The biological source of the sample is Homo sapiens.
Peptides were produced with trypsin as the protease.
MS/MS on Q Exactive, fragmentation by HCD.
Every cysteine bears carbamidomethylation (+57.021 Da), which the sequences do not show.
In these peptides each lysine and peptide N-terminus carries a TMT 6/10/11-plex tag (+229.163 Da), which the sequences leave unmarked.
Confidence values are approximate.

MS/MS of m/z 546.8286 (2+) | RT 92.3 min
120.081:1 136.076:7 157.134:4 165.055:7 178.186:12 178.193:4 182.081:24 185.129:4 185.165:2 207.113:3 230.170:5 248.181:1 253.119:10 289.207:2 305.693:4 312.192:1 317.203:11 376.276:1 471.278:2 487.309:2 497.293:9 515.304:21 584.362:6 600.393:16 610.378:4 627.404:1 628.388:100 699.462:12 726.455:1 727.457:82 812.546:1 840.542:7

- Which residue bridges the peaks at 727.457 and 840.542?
  The two peaks differ by 113.085; this matches leucine or isoleucine (L/I), residue mass 113.084.

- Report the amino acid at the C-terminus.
  Y, that is, tyrosine.

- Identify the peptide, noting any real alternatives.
  SPTLVIAY [firm, 99%]

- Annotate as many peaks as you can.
  628.388 b4 | 727.457 b5 | 182.081 y1 | 515.304 b3 | 600.393 a4 | 699.462 a5 | 317.203 b1 | 253.119 y2 | 497.293 b3-H2O | 136.076 Y immonium | 840.542 b6 | 230.170 tag ion | 610.378 b4-H2O | 185.129 internal IA | 157.134 internal IA-CO | 487.309 a3 | 289.207 a1 | 312.192 internal PTL | 812.546 a6

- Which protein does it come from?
  Dual specificity protein phosphatase 3 (DUSP3, P51452), residues 131 to 138.

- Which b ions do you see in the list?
  b1, b3, b4, b5 and b6.

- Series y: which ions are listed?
  y1 and y2.